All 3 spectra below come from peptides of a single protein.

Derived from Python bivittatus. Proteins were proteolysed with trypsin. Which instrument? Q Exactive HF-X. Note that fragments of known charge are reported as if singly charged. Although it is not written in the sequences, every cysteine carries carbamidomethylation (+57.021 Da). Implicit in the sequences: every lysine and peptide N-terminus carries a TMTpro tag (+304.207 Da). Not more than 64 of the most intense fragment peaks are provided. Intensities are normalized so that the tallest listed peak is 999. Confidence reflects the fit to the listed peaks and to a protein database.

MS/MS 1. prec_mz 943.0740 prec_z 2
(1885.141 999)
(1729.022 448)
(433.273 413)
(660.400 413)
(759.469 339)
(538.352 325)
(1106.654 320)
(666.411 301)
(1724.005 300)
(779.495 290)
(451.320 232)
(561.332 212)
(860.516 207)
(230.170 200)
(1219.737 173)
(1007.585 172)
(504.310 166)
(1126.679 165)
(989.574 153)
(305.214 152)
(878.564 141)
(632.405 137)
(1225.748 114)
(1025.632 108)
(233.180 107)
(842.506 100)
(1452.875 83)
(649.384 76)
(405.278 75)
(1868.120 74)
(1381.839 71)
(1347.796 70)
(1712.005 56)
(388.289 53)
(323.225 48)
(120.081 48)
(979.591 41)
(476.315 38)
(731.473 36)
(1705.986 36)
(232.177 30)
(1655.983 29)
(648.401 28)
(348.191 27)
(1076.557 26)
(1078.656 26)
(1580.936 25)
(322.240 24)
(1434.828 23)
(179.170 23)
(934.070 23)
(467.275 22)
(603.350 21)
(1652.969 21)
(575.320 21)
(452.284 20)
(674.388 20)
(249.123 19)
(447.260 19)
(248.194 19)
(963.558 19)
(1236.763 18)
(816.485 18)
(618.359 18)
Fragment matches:
mz,ion
120.08,Imm-F
249.12,internal TF
305.21,intact tag
348.19,internal VTF
405.28,a1
433.27,b1
447.26,internal VVTF
451.32,y1
476.32,a2
504.31,b2
538.35,y2
561.33,b3
632.41,a4
648.40,y3-H2O
649.38,y3-NH3
660.40,b4
666.41,y3
731.47,a5
759.47,b5
779.50,y4
842.51,b6-H2O
860.52,b6
878.56,y5
934.07,p-H2O++
979.59,a7
989.57,b7-H2O
1007.59,b7
1025.63,y6
1078.66,a8
1106.65,b8
1126.68,y7
1219.74,b9
1225.75,y8
1347.80,b10
1381.84,y10
1434.83,b11
1452.88,y11
1885.14,p
Peptide: QAGVVTFVIQSK - secure

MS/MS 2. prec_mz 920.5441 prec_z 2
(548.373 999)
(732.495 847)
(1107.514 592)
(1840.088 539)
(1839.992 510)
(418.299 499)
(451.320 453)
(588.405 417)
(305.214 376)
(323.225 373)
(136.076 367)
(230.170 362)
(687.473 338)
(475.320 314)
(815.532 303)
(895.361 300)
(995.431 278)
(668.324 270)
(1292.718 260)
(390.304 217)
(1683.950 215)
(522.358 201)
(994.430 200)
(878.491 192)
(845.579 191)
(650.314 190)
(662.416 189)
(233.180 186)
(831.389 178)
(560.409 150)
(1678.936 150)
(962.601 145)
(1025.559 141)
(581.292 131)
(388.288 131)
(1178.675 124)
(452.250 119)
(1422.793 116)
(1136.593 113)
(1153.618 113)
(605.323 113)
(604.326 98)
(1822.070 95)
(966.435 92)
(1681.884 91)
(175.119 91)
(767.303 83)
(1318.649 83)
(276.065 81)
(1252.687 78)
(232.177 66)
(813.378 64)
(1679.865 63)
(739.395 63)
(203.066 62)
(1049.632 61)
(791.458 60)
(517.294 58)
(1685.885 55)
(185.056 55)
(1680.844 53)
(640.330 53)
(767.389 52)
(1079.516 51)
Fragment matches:
mz,ion
305.21,intact tag
390.30,a1
418.30,b1
451.32,y1
475.32,b2
548.37,y2
560.41,a3
588.41,b3
662.42,y3
687.47,b4
791.46,y4
815.53,b5
878.49,y5
962.60,b6
1025.56,y6
1049.63,b7
1136.59,y7-NH3
1153.62,y7
1178.68,b8
1252.69,y8
1292.72,b9
1422.79,y10
1840.09,p
Peptide: IGIVQFSENPK - secure

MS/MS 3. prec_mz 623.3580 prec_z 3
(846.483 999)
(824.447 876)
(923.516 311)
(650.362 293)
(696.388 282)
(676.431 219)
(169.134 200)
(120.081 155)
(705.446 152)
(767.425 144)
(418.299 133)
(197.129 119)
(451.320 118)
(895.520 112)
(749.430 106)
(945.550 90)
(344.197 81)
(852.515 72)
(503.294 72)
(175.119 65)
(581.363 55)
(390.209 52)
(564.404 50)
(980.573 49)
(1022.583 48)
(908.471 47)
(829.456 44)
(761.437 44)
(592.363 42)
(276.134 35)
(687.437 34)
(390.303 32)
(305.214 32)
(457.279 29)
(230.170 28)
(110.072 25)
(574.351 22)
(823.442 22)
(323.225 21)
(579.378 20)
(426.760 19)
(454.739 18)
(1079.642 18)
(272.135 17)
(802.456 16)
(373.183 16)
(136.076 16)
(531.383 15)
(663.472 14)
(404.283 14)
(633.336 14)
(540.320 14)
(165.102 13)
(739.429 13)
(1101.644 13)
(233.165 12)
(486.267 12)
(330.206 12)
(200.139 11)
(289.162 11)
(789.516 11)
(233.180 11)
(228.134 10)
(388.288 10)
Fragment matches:
mz,ion
120.08,Imm-F
136.08,Imm-Y
169.13,internal VP-CO
175.12,y1
197.13,internal VP
228.13,internal AGV
272.14,y2-NH3
289.16,y2
305.21,intact tag
344.20,internal PVF
373.18,y3-NH3
390.21,y3
390.30,a1
418.30,b1
457.28,internal PVFL
486.27,y4-NH3
503.29,y4
581.36,b2
633.34,y5-NH3
650.36,y5
696.39,b3
739.43,a4
749.43,y6
767.43,b4
824.45,b5
829.46,y7-NH3
846.48,y7
895.52,a6
923.52,b6
945.55,y8
1022.58,b7
1101.64,y10
Peptide: LYDAGVVPVFLTNR - secure

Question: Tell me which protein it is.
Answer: Collagen alpha-3(VI) chain isoform X1 (COL6A3, A0A9F5IM57).